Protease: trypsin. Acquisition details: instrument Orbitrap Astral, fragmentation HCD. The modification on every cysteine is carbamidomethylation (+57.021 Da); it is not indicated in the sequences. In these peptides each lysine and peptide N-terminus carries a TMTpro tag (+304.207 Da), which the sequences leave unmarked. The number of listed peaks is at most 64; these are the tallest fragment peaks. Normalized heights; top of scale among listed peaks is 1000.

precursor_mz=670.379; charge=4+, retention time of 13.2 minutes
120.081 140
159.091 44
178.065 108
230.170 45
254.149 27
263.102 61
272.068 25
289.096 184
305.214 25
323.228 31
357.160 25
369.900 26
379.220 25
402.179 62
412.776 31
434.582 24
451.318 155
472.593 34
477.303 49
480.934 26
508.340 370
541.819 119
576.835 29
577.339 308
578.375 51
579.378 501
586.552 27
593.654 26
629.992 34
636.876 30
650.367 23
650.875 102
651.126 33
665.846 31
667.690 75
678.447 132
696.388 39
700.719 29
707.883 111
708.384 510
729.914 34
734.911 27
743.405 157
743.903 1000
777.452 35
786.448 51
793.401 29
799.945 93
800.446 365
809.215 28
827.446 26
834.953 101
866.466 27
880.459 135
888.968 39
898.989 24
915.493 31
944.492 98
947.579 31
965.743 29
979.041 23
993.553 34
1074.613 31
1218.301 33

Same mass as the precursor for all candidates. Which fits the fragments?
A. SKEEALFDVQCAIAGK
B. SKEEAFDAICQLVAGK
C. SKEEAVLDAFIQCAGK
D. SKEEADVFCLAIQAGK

B, i.e. SKEEAFDAICQLVAGK.

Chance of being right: 99%
Peak identities:
120.081 immonium F
263.102 internal-FD
289.096 internal-CQ
305.214 whole tag
402.179 internal-ICQ
412.776 b2^2
451.318 y1
477.303 b3^2
508.340 y2
541.819 b4^2
577.339 b5^2
579.378 y3
650.875 b6^2
678.447 y4
708.384 b7^2
743.903 b8^2
800.446 b9^2
880.459 b10^2
944.492 b11^2